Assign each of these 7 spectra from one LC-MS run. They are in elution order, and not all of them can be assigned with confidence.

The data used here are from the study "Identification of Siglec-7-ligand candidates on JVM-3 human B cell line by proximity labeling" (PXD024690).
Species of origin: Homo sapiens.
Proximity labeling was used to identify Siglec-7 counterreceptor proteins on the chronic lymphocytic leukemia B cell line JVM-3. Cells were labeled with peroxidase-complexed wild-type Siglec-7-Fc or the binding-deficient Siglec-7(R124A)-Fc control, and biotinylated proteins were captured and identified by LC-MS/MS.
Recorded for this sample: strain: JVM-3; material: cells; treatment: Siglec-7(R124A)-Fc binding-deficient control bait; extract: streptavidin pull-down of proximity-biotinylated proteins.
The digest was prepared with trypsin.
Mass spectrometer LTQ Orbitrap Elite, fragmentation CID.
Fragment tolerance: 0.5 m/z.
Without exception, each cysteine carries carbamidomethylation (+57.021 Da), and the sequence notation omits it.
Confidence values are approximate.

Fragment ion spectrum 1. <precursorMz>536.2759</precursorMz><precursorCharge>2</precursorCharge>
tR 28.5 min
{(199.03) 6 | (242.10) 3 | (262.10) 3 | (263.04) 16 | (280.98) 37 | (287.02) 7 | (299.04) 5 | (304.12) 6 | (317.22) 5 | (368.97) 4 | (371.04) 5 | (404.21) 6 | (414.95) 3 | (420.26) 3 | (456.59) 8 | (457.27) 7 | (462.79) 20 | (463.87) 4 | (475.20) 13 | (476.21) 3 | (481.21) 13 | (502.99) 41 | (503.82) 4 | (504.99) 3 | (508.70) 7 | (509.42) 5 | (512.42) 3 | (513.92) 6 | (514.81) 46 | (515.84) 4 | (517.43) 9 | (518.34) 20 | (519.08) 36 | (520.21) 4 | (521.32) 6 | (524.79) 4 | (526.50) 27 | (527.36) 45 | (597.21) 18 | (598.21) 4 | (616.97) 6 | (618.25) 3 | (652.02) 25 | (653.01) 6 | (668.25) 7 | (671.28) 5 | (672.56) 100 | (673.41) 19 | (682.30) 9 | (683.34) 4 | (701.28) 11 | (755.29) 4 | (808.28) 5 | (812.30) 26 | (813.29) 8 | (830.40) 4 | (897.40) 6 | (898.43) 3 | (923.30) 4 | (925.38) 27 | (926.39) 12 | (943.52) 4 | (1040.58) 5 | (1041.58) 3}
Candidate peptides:
  [Formyl]-GREPEASGLK - 50%
  none of these - 50%
Precursor neutral mass: 1070.537 Da
Fragment annotation:
{(199.03) 6 = ? | (242.10) 3 = ? | (262.10) 3 = ? | (263.04) 16 = ? | (280.98) 37 = ? | (287.02) 7 = ? | (299.04) 5 = ? | (304.12) 6 = ? | (317.22) 5 = y3 | (368.97) 4 = ? | (371.04) 5 = b3 | (404.21) 6 = y4 | (414.95) 3 = ? | (420.26) 3 = ? | (456.59) 8 = ? | (457.27) 7 = y5-H2O | (462.79) 20 = ? | (463.87) 4 = ? | (475.20) 13 = y5 | (476.21) 3 = y5 isotope | (481.21) 13 = ? | (502.99) 41 = ? | (503.82) 4 = ? | (504.99) 3 = ? | (508.70) 7 = ? | (509.42) 5 = ? | (512.42) 3 = ? | (513.92) 6 = ? | (514.81) 46 = ? | (515.84) 4 = ? | (517.43) 9 = ? | (518.34) 20 = ? | (519.08) 36 = ? | (520.21) 4 = ? | (521.32) 6 = ? | (524.79) 4 = ? | (526.50) 27 = ? | (527.36) 45 = parent-H2O++ | (597.21) 18 = b5 | (598.21) 4 = b5 isotope | (616.97) 6 = ? | (618.25) 3 = ? | (652.02) 25 = ? | (653.01) 6 = ? | (668.25) 7 = b6 | (671.28) 5 = ? | (672.56) 100 = ? | (673.41) 19 = ? | (682.30) 9 = ? | (683.34) 4 = ? | (701.28) 11 = y7 | (755.29) 4 = b7 | (808.28) 5 = ? | (812.30) 26 = b8 | (813.29) 8 = b8 isotope | (830.40) 4 = y8 | (897.40) 6 = a9 | (898.43) 3 = ? | (923.30) 4 = ? | (925.38) 27 = b9 | (926.39) 12 = b9 isotope | (943.52) 4 = ? | (1040.58) 5 = ? | (1041.58) 3 = ?}

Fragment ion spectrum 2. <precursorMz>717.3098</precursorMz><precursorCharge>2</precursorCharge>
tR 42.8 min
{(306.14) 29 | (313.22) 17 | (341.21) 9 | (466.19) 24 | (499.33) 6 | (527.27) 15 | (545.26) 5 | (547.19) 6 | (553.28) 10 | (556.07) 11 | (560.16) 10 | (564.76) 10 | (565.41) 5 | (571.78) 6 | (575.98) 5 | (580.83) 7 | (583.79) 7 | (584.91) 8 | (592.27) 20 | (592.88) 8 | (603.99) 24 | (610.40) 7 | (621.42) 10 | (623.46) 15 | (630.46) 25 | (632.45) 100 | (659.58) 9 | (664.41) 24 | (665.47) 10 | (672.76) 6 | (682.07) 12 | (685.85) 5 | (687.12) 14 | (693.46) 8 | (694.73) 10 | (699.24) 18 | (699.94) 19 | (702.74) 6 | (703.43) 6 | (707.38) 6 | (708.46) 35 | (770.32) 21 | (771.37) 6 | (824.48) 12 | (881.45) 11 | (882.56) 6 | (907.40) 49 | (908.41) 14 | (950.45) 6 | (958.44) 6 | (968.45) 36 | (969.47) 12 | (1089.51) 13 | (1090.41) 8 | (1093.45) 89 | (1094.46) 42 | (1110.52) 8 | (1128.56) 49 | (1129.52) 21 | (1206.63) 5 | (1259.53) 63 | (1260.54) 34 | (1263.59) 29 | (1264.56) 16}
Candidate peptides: no reliable match
Precursor neutral mass: 1432.605 Da

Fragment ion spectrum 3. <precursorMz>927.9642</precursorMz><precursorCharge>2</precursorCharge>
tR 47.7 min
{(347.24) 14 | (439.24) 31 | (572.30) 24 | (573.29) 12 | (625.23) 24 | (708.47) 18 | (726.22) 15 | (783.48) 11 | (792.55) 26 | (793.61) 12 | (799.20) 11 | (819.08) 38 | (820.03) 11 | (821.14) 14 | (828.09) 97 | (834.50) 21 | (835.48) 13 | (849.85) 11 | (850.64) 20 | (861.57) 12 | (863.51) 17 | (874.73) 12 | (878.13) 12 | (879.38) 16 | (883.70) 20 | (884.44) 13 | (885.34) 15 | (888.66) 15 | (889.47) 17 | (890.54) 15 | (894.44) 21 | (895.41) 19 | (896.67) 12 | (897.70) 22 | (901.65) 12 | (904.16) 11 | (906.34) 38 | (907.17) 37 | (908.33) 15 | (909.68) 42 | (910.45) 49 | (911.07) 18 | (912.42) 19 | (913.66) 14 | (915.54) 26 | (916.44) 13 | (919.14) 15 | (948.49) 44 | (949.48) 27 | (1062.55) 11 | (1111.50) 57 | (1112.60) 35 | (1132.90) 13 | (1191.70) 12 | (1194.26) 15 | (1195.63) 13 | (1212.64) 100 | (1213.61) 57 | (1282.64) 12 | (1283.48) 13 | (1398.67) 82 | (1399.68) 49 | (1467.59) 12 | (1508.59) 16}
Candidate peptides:
  TVAGGAWTYNTTS[Formyl]AVTVK - 15%
  TVAGGAWTYNT[Formyl]TSAVTVK - 15%
  TVAGGAWTYNTT[Formyl]SAVTVK - 10%
  none of these - 60%
Precursor neutral mass: 1853.914 Da
Fragment annotation (best match):
{(347.24) 14 = y3 | (439.24) 31 = b6-H2O | (572.30) 24 = ? | (573.29) 12 = ? | (625.23) 24 = b7-H2O | (708.47) 18 = ? | (726.22) 15 = ? | (783.48) 11 = ? | (792.55) 26 = y15++ | (793.61) 12 = ? | (799.20) 11 = ? | (819.08) 38 = y16-H2O++ | (820.03) 11 = ? | (821.14) 14 = ? | (828.09) 97 = y16++ | (834.50) 21 = y8 | (835.48) 13 = y8 isotope | (849.85) 11 = ? | (850.64) 20 = ? | (861.57) 12 = ? | (863.51) 17 = ? | (874.73) 12 = ? | (878.13) 12 = ? | (879.38) 16 = a9 | (883.70) 20 = ? | (884.44) 13 = ? | (885.34) 15 = ? | (888.66) 15 = ? | (889.47) 17 = b9-H2O | (890.54) 15 = ? | (894.44) 21 = ? | (895.41) 19 = ? | (896.67) 12 = ? | (897.70) 22 = ? | (901.65) 12 = ? | (904.16) 11 = ? | (906.34) 38 = ? | (907.17) 37 = ? | (908.33) 15 = ? | (909.68) 42 = ? | (910.45) 49 = ? | (911.07) 18 = ? | (912.42) 19 = ? | (913.66) 14 = ? | (915.54) 26 = ? | (916.44) 13 = ? | (919.14) 15 = parent-H2O++ | (948.49) 44 = y9 | (949.48) 27 = y9 isotope | (1062.55) 11 = ? | (1111.50) 57 = y10 | (1112.60) 35 = y10 isotope | (1132.90) 13 = ? | (1191.70) 12 = ? | (1194.26) 15 = ? | (1195.63) 13 = ? | (1212.64) 100 = y11 | (1213.61) 57 = y11 isotope | (1282.64) 12 = ? | (1283.48) 13 = ? | (1398.67) 82 = y12 | (1399.68) 49 = y12 isotope | (1467.59) 12 = ? | (1508.59) 16 = b15}

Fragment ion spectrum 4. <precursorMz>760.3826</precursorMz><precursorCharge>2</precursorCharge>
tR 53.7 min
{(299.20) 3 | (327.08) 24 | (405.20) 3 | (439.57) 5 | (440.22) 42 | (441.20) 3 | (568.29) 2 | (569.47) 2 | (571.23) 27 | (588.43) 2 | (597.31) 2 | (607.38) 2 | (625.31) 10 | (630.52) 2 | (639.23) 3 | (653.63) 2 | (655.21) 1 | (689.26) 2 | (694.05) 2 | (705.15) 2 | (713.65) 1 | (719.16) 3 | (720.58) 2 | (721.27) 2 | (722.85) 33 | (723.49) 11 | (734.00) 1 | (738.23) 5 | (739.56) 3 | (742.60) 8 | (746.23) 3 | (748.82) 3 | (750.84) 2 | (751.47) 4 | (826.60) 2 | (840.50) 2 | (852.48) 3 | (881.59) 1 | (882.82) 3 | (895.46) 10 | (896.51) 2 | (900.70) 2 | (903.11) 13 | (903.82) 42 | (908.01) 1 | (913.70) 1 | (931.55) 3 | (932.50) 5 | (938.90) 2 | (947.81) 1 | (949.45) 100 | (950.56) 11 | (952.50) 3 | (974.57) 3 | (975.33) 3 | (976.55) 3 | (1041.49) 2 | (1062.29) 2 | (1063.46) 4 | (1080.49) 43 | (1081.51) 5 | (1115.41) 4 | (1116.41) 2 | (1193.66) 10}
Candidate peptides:
  [Formyl]-GQILMPNIGYGSNK - 90%
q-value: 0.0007
Taxon: Homo sapiens
Precursor neutral mass: 1518.751 Da
Fragment annotation:
{(299.20) 3 = a3 | (327.08) 24 = b3 | (405.20) 3 = y4 | (439.57) 5 = ? | (440.22) 42 = b4 | (441.20) 3 = b4 isotope | (568.29) 2 = y5 | (569.47) 2 = ? | (571.23) 27 = b5 | (588.43) 2 = ? | (597.31) 2 = ? | (607.38) 2 = ? | (625.31) 10 = y6 | (630.52) 2 = ? | (639.23) 3 = ? | (653.63) 2 = ? | (655.21) 1 = ? | (689.26) 2 = ? | (694.05) 2 = ? | (705.15) 2 = ? | (713.65) 1 = ? | (719.16) 3 = ? | (720.58) 2 = ? | (721.27) 2 = ? | (722.85) 33 = ? | (723.49) 11 = ? | (734.00) 1 = ? | (738.23) 5 = ? | (739.56) 3 = ? | (742.60) 8 = ? | (746.23) 3 = ? | (748.82) 3 = ? | (750.84) 2 = ? | (751.47) 4 = parent-H2O++ | (826.60) 2 = ? | (840.50) 2 = ? | (852.48) 3 = y8 | (881.59) 1 = ? | (882.82) 3 = ? | (895.46) 10 = b8 | (896.51) 2 = b8 isotope | (900.70) 2 = ? | (903.11) 13 = ? | (903.82) 42 = ? | (908.01) 1 = ? | (913.70) 1 = ? | (931.55) 3 = y9-H2O | (932.50) 5 = y9-NH3 | (938.90) 2 = ? | (947.81) 1 = ? | (949.45) 100 = y9 | (950.56) 11 = y9 isotope | (952.50) 3 = b9 | (974.57) 3 = ? | (975.33) 3 = ? | (976.55) 3 = ? | (1041.49) 2 = ? | (1062.29) 2 = ? | (1063.46) 4 = y10-NH3 | (1080.49) 43 = y10 | (1081.51) 5 = y10 isotope | (1115.41) 4 = b10 | (1116.41) 2 = b10 isotope | (1193.66) 10 = y11}

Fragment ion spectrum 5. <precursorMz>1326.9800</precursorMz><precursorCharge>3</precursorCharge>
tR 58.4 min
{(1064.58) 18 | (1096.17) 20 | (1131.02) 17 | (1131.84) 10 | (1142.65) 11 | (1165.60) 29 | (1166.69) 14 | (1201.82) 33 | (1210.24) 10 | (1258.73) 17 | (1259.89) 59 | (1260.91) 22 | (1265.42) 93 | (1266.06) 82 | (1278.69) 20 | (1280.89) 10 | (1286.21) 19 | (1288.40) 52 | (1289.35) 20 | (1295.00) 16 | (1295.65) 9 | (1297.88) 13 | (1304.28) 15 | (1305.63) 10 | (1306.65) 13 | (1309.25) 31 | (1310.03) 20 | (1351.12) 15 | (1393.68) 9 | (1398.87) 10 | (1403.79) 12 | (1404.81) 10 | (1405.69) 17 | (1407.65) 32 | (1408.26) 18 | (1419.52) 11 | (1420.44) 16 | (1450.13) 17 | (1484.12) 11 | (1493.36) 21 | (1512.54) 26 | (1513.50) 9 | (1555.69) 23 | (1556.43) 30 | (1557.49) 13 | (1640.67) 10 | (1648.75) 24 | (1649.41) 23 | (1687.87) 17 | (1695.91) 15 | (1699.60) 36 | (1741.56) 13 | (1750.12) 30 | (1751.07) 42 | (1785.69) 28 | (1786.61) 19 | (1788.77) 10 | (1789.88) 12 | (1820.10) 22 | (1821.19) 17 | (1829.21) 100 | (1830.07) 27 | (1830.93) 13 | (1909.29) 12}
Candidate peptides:
  NAHSATTWSGQ[Deamidated]YVGGAEARINTQWLLTSGTTEANAWK - 55%
  NAHSATTWSGQYVGGAEARIN[Deamidated]TQWLLTSGTTEANAWK - 20%
  NAHSATTWSGQYVGGAEARINTQ[Deamidated]WLLTSGTTEANAWK - 10%
  none of these - 15%
Taxon: Streptomyces avidinii
Precursor neutral mass: 3977.918 Da
Fragment annotation (best match):
{(1064.58) 18 = y10 | (1096.17) 20 = ? | (1131.02) 17 = y20++ or b32+++ | (1131.84) 10 = ? | (1142.65) 11 = b11 | (1165.60) 29 = y11 | (1166.69) 14 = y11 isotope | (1201.82) 33 = b23++ | (1210.24) 10 = ? | (1258.73) 17 = ? | (1259.89) 59 = y23++ | (1260.91) 22 = ? | (1265.42) 93 = y35+++ | (1266.06) 82 = ? | (1278.69) 20 = y12 | (1280.89) 10 = ? | (1286.21) 19 = ? | (1288.40) 52 = y24++ | (1289.35) 20 = ? | (1295.00) 16 = ? | (1295.65) 9 = ? | (1297.88) 13 = ? | (1304.28) 15 = ? | (1305.63) 10 = b12 | (1306.65) 13 = ? | (1309.25) 31 = ? | (1310.03) 20 = ? | (1351.12) 15 = b25++ | (1393.68) 9 = ? | (1398.87) 10 = b26-H2O++ | (1403.79) 12 = ? | (1404.81) 10 = ? | (1405.69) 17 = ? | (1407.65) 32 = b26++ | (1408.26) 18 = ? | (1419.52) 11 = y26++ | (1420.44) 16 = ? | (1450.13) 17 = ? | (1484.12) 11 = y27++ | (1493.36) 21 = ? | (1512.54) 26 = y28++ | (1513.50) 9 = ? | (1555.69) 23 = y29++ | (1556.43) 30 = ? | (1557.49) 13 = ? | (1640.67) 10 = ? | (1648.75) 24 = y30++ | (1649.41) 23 = ? | (1687.87) 17 = ? | (1695.91) 15 = b32++ | (1699.60) 36 = y31++ | (1741.56) 13 = ? | (1750.12) 30 = y32++ | (1751.07) 42 = ? | (1785.69) 28 = y33++ | (1786.61) 19 = ? | (1788.77) 10 = ? | (1789.88) 12 = b18 or y16-NH3 | (1820.10) 22 = ? | (1821.19) 17 = ? | (1829.21) 100 = y34++ | (1830.07) 27 = ? | (1830.93) 13 = ? | (1909.29) 12 = ?}

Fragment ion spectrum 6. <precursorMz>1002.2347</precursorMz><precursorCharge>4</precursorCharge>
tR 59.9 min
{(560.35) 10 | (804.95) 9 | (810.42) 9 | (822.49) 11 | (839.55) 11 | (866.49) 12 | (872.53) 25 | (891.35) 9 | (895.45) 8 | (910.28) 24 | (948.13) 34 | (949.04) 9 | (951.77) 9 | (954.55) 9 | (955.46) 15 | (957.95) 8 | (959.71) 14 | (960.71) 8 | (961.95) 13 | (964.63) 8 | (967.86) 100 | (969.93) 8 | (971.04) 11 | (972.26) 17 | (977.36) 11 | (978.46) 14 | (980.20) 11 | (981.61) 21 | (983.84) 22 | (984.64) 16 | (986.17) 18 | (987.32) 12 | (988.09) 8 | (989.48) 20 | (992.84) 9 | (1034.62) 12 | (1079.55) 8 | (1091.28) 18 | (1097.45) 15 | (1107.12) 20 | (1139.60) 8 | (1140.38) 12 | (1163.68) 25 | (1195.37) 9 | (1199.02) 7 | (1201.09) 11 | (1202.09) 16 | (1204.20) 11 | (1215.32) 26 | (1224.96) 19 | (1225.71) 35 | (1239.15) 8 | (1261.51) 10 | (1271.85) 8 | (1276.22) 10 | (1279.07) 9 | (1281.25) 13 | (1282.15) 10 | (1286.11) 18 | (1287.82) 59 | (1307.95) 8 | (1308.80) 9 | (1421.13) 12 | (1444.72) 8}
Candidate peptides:
  [Formyl]-NAHSATTWSGQYVGGAEARINTQWLLTSGTTEANAWK - 15%
  NAHS[Formyl]ATTWSGQYVGGAEARINTQWLLTSGTTEANAWK - 5%
  NAHSATTWS[Formyl]GQYVGGAEARINTQWLLTSGTTEANAWK - 5%
  none of these - 75%
Precursor neutral mass: 4004.910 Da
Fragment annotation (best match):
{(560.35) 10 = ? | (804.95) 9 = ? | (810.42) 9 = ? | (822.49) 11 = ? | (839.55) 11 = ? | (866.49) 12 = ? | (872.53) 25 = ? | (891.35) 9 = ? | (895.45) 8 = ? | (910.28) 24 = ? | (948.13) 34 = b26+++ | (949.04) 9 = ? | (951.77) 9 = ? | (954.55) 9 = ? | (955.46) 15 = ? | (957.95) 8 = ? | (959.71) 14 = ? | (960.71) 8 = ? | (961.95) 13 = ? | (964.63) 8 = ? | (967.86) 100 = ? | (969.93) 8 = ? | (971.04) 11 = ? | (972.26) 17 = ? | (977.36) 11 = y9 | (978.46) 14 = ? | (980.20) 11 = ? | (981.61) 21 = ? | (983.84) 22 = ? | (984.64) 16 = ? | (986.17) 18 = ? | (987.32) 12 = ? | (988.09) 8 = ? | (989.48) 20 = ? | (992.84) 9 = ? | (1034.62) 12 = b20-H2O++ | (1079.55) 8 = ? | (1091.28) 18 = ? | (1097.45) 15 = ? | (1107.12) 20 = ? | (1139.60) 8 = ? | (1140.38) 12 = ? | (1163.68) 25 = ? | (1195.37) 9 = ? | (1199.02) 7 = ? | (1201.09) 11 = ? | (1202.09) 16 = ? | (1204.20) 11 = ? | (1215.32) 26 = b23++ | (1224.96) 19 = ? | (1225.71) 35 = b35+++ | (1239.15) 8 = ? | (1261.51) 10 = ? | (1271.85) 8 = ? | (1276.22) 10 = ? | (1279.07) 9 = ? | (1281.25) 13 = ? | (1282.15) 10 = ? | (1286.11) 18 = ? | (1287.82) 59 = ? | (1307.95) 8 = b24++ | (1308.80) 9 = ? | (1421.13) 12 = b26++ | (1444.72) 8 = ?}

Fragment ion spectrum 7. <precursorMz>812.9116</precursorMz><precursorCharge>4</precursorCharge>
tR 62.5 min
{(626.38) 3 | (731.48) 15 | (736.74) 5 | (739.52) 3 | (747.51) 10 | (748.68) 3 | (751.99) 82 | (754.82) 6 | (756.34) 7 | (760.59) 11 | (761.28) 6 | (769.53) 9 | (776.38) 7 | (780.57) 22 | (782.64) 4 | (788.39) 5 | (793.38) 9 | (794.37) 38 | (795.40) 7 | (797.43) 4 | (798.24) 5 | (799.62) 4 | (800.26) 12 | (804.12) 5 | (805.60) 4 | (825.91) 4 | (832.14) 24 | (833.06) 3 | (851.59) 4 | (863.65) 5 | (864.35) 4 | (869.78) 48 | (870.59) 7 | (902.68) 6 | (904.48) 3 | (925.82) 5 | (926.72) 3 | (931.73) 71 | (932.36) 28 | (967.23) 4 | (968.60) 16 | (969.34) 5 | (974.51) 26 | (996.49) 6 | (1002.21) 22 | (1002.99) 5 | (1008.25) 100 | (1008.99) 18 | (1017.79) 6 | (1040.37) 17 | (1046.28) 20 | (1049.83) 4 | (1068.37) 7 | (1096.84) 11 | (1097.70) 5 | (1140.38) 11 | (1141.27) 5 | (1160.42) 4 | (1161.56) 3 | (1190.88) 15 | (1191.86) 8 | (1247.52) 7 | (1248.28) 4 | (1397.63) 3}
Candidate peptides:
  INTQWLLTSGTTEANAWKS[Formyl]TLVGHDTFTK - 20%
  INTQWLLTSGTTEANAWKSTLVGHDT[Formyl]FTK - 15%
  INTQWLLTSGTTEANAWKSTLVGHDTFT[Formyl]K - 15%
  INTQWLLTSGTTEANAWKST[Formyl]LVGHDTFTK - 10%
  none of these - 40%
Precursor neutral mass: 3247.617 Da
Fragment annotation (best match):
{(626.38) 3 = ? | (731.48) 15 = y20+++ or y6-NH3 | (736.74) 5 = ? | (739.52) 3 = ? | (747.51) 10 = ? | (748.68) 3 = ? | (751.99) 82 = ? | (754.82) 6 = ? | (756.34) 7 = b6 | (760.59) 11 = y21+++ | (761.28) 6 = ? | (769.53) 9 = ? | (776.38) 7 = ? | (780.57) 22 = ? | (782.64) 4 = ? | (788.39) 5 = ? | (793.38) 9 = ? | (794.37) 38 = y22+++ | (795.40) 7 = ? | (797.43) 4 = ? | (798.24) 5 = ? | (799.62) 4 = ? | (800.26) 12 = ? | (804.12) 5 = ? | (805.60) 4 = ? | (825.91) 4 = ? | (832.14) 24 = y23+++ | (833.06) 3 = ? | (851.59) 4 = ? | (863.65) 5 = ? | (864.35) 4 = ? | (869.78) 48 = y24+++ | (870.59) 7 = ? | (902.68) 6 = y16++ | (904.48) 3 = y8 | (925.82) 5 = ? | (926.72) 3 = ? | (931.73) 71 = y25+++ | (932.36) 28 = ? | (967.23) 4 = ? | (968.60) 16 = ? | (969.34) 5 = ? | (974.51) 26 = y26+++ | (996.49) 6 = ? | (1002.21) 22 = ? | (1002.99) 5 = ? | (1008.25) 100 = y27+++ or b18++ | (1008.99) 18 = ? | (1017.79) 6 = ? | (1040.37) 17 = ? | (1046.28) 20 = y28+++ | (1049.83) 4 = ? | (1068.37) 7 = ? | (1096.84) 11 = y20++ | (1097.70) 5 = ? | (1140.38) 11 = y21++ | (1141.27) 5 = ? | (1160.42) 4 = ? | (1161.56) 3 = ? | (1190.88) 15 = y22++ | (1191.86) 8 = ? | (1247.52) 7 = ? | (1248.28) 4 = ? | (1397.63) 3 = ?}